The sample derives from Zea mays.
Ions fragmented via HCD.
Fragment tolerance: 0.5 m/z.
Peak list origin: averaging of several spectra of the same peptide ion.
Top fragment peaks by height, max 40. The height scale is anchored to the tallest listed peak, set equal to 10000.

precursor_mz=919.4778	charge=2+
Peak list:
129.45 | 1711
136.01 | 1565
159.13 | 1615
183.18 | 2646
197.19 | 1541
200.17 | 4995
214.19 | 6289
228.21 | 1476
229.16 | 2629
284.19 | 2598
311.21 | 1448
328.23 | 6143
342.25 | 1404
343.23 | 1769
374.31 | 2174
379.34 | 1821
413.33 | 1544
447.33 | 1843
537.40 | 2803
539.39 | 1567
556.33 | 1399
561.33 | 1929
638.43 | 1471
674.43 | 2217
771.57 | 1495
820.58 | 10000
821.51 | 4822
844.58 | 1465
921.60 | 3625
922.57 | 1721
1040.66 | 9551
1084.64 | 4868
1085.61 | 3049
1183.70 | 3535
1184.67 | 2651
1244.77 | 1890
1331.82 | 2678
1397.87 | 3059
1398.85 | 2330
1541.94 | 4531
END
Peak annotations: 136.01 imm(Y), 159.13 imm(W), 197.19 b2-NH3, 214.19 b2, 311.21 b3-NH3, 328.23 b3, 374.31 y3, 413.33 a4, 537.40 y4, 539.39 b5-NH3, 556.33 b5, 638.43 b6-NH3, 820.58 y6, 821.51 y6+i, 921.60 y7, 922.57 y7+i, 1084.64 y8, 1085.61 y8+i, 1183.70 y9, 1184.67 y9+i, 1397.87 y11, 1398.85 y11+i
Sequences that fit:
- VNNIDVVYTPWYNLK | 0.99
Mods: none | Monoisotopic mass: 1836.9410 Da | Matched intensity: 59% | Bonds covered: 10 of 14